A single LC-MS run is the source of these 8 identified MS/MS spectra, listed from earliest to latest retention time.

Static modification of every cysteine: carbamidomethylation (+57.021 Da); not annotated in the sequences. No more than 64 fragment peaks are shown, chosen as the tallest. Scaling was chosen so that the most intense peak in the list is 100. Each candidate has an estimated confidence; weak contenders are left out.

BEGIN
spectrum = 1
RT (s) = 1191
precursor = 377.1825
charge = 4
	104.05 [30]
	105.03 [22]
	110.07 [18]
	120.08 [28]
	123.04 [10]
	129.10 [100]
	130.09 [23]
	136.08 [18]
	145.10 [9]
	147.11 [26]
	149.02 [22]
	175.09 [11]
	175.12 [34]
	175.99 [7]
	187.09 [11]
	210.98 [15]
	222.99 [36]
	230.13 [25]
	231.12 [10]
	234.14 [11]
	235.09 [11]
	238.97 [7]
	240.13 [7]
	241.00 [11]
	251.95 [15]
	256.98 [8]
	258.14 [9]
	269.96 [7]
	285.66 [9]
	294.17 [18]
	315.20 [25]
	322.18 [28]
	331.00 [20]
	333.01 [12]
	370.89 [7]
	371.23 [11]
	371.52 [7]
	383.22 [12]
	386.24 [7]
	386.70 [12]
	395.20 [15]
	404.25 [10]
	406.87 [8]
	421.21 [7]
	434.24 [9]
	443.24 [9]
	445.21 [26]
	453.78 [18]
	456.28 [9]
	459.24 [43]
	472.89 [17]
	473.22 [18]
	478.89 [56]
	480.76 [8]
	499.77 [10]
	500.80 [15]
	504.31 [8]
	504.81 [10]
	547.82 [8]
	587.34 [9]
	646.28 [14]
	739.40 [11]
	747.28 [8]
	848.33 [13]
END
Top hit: ATDRGSESDKHFR
Reliability: near certain, 99%
Elemental formula: C61H96N22O23
Calculated mass: 1504.7019 Da
Peak assignments:
110.07	imm H
120.08	imm F
145.10	a2+
175.12	y1+
230.13	y3++
285.66	y4-NH3++
294.17	y4++
322.18	y2+
386.70	y6-NH3++
395.20	y6++
406.87	y10+++
445.21	y11+++
459.24	y3+
478.89	y12+++
587.34	y4+

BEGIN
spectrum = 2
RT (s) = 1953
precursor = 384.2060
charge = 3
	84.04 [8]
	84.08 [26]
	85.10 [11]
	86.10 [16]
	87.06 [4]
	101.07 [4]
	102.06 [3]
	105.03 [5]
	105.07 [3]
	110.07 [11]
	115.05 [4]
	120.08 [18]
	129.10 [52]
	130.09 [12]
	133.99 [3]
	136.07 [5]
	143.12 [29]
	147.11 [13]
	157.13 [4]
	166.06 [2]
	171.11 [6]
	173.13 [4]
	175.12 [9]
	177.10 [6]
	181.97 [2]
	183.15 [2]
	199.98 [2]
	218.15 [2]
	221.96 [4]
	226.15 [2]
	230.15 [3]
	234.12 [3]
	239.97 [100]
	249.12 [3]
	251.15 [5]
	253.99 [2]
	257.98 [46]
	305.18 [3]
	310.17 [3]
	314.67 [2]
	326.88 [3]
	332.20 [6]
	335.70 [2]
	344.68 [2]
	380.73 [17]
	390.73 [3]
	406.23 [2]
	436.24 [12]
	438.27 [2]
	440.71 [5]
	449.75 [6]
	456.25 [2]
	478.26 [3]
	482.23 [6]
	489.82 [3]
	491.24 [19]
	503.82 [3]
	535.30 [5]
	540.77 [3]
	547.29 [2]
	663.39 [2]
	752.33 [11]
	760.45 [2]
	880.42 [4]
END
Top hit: GGFEPKMTKR
Reliability: very likely, 90%
Elemental formula: C50H83N15O14S
Calculated mass: 1149.5965 Da
Peak assignments:
84.04	imm E-H2O
84.08	imm K-NH3
87.06	a2+
102.06	imm E
115.05	b2+
120.08	imm F
175.12	y1+
234.12	a3+
332.20	y5++
380.73	y6++
436.24	y7-H2O++
535.30	y4+
547.29	y9++
663.39	y5+
760.45	y6+

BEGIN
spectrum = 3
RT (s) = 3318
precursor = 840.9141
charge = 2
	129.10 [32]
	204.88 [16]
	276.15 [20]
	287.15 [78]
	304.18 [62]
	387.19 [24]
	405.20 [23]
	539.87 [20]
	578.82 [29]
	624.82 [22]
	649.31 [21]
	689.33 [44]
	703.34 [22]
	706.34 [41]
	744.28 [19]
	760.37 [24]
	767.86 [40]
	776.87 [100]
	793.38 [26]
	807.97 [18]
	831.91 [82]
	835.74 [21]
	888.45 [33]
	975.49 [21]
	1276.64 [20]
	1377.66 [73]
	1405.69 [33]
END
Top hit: FRPEETKSGPFEEK
Reliability: near certain, 99%
Elemental formula: C75H113N19O25
Calculated mass: 1679.8155 Da
Peak assignments:
129.10	y1-H2O+
276.15	y2+
287.15	b2-NH3+
304.18	b2+
387.19	y3-H2O+
405.20	y3+
649.31	y5+
689.33	y12++
703.34	b12++
706.34	y6+
760.37	b6+
767.86	b13++
793.38	y7+
831.91	precursor-H2O++
888.45	b7+
975.49	b8+
1276.64	b11+
1377.66	y12+
1405.69	b12+

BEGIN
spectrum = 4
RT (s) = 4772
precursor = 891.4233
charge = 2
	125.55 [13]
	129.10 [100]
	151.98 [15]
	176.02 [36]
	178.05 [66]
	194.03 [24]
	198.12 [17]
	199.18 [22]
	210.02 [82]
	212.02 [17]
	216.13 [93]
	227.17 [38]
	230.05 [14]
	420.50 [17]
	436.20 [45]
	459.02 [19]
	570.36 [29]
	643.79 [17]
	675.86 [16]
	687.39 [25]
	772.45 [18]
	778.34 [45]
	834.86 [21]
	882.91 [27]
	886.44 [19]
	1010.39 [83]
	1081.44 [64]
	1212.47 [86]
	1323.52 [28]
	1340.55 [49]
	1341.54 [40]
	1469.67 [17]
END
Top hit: LLSKQMAGCLEDCTR
Reliability: very likely, 90%
Elemental formula: C71H124N22O25S3
Calculated mass: 1780.8270 Da
Peak assignments:
198.12	internal SK-H2O
199.18	a2+
216.13	internal SK
227.17	b2+
436.20	y3+
570.36	b5+
772.45	b7+
778.34	y13++
882.91	precursor-NH3++
1010.39	y8+
1081.44	y9+
1212.47	y10+
1323.52	y11-NH3+
1340.55	y11+

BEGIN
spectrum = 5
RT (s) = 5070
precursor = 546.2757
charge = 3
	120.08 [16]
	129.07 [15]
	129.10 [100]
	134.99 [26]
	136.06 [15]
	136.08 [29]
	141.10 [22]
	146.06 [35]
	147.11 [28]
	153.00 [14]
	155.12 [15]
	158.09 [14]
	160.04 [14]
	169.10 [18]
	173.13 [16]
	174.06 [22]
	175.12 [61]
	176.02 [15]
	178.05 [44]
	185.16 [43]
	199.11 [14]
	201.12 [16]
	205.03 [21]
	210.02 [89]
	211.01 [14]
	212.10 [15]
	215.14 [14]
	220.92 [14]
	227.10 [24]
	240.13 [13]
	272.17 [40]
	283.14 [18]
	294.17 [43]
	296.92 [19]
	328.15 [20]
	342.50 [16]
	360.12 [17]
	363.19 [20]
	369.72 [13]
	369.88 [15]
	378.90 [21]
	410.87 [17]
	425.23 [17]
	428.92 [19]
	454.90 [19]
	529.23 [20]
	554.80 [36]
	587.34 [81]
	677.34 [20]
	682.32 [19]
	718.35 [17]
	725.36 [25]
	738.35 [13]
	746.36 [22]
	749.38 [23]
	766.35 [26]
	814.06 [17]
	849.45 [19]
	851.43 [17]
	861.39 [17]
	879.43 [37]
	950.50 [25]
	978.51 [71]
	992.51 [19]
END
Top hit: GAERDLYRDTWVR
Reliability: very likely, 90%
Elemental formula: C71H109N23O22
Calculated mass: 1635.8118 Da
Peak assignments:
129.07	b2+
136.08	imm Y
158.09	y1-NH3+
175.12	y1+
529.23	b5+
554.80	y8++
682.32	b11++
746.36	y11-NH3++

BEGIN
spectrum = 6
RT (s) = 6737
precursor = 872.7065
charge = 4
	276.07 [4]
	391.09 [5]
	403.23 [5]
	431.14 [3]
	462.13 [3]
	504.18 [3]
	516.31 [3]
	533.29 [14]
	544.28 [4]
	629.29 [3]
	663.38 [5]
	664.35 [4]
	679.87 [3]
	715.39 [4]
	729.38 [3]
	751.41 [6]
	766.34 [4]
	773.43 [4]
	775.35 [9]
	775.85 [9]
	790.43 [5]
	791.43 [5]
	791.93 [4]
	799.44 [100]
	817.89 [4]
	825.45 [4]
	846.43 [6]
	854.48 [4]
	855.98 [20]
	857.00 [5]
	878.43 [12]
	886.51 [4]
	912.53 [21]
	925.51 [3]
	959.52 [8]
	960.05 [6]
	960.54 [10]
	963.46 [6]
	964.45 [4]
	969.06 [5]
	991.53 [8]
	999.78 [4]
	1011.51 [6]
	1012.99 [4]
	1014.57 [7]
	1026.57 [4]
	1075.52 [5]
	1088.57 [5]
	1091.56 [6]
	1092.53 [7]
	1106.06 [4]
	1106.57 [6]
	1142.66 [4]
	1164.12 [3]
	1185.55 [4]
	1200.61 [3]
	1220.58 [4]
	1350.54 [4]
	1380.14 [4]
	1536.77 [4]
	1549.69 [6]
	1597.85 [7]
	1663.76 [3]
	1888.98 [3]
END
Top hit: AKVYEGSILEADCDILIPAASEKQLTKSNAPR
Reliability: very likely, 90%
Elemental formula: C151H251N41O51S
Calculated mass: 3486.8028 Da
Peak assignments:
276.07	internal DC
391.09	internal DCD
462.13	internal ADCD
533.29	y15+++
544.28	y5+
679.87	y12++
715.39	y13++
773.43	y7+
790.43	y15-H2O++
799.44	y15++
855.98	y16++
886.51	y8+
912.53	y17++
960.05	y18-H2O++
960.54	y18-NH3++
969.06	y18++
1014.57	y9+
1026.57	y19++
1106.57	y20++
1142.66	y10+
1164.12	y21++
1597.85	y15+

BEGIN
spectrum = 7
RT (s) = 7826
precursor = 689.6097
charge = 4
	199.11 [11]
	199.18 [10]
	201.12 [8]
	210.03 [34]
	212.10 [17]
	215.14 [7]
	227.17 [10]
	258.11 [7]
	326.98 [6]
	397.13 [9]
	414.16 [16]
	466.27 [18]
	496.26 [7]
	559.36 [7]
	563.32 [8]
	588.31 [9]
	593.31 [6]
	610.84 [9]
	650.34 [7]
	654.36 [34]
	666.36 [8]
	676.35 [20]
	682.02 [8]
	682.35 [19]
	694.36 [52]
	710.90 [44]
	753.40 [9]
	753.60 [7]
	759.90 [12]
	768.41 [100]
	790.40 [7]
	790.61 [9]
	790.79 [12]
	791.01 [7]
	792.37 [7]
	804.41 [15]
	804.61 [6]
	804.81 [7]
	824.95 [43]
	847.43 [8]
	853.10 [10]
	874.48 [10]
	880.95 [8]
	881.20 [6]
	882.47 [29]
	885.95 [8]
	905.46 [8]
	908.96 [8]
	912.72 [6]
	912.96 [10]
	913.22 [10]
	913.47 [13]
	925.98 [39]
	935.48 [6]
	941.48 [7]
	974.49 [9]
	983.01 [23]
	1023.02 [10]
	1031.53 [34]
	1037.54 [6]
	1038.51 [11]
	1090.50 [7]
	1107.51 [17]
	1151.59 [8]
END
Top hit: TPPLGPMPNSDIDLSNLERLEKYR
Reliability: near certain, 98%
Elemental formula: C120H195N33O39S
Calculated mass: 2754.4011 Da
Peak assignments:
199.11	b2+
201.12	internal LS
212.10	internal PN
414.16	internal PNSD
466.27	b5+
496.26	internal PLGPM
563.32	b6+
593.31	internal PPLGPM
610.84	y9++
654.36	y10++
666.36	a7+
676.35	b7-H2O+
694.36	b7+
710.90	y11++
759.90	y12-NH3++
768.41	y12++
824.95	y13++
853.10	y22+++
882.47	y14++
905.46	b9+
925.98	y15++
983.01	y16++
1023.02	y17-NH3++
1031.53	y17++
1107.51	b11+

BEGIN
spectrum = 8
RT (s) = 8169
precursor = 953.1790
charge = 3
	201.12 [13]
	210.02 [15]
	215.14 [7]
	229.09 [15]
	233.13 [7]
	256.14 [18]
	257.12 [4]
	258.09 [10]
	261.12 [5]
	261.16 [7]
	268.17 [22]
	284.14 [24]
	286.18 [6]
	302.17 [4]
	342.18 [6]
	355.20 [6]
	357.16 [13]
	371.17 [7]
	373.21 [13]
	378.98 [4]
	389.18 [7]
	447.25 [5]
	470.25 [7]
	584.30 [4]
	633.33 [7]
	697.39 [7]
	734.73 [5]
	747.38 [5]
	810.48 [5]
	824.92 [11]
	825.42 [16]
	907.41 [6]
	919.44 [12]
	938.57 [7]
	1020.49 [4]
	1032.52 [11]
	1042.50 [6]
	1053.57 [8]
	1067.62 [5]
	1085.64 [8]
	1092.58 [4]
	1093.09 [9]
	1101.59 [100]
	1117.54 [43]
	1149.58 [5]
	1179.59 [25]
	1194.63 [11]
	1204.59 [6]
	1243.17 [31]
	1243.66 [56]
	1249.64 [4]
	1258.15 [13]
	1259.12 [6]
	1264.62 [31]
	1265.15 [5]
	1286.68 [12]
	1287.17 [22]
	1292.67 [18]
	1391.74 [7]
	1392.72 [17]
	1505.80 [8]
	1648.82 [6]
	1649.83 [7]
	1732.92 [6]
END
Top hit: ATISPWPGTTLNLLKFPICNPTPYR
Reliability: very likely, 90%
Elemental formula: C133H205N33O35S
Calculated mass: 2856.4997 Da
Peak assignments:
201.12	internal IS
215.14	internal TI
233.13	internal PY-CO
256.14	internal PW-CO
261.12	internal PY
268.17	b3-H2O+
284.14	internal PW
286.18	b3+
302.17	internal TIS
355.20	b4-H2O+
371.17	internal SPW
373.21	b4+
584.30	internal PGTTLN
633.33	y5+
747.38	y6+
907.41	y7+
1020.49	y8+
1092.58	y19-H2O++
1093.09	y19-NH3++
1101.59	y19++
1117.54	y9+
1194.63	y20++
1243.17	y21++
1264.62	y10+
1286.68	y22++
1392.72	y11+
1505.80	y12+
1732.92	y14+

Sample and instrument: Species in the dataset: Homo sapiens and Mus musculus. Digestion was done with trypsin. Mass spectrometer used: Q Exactive.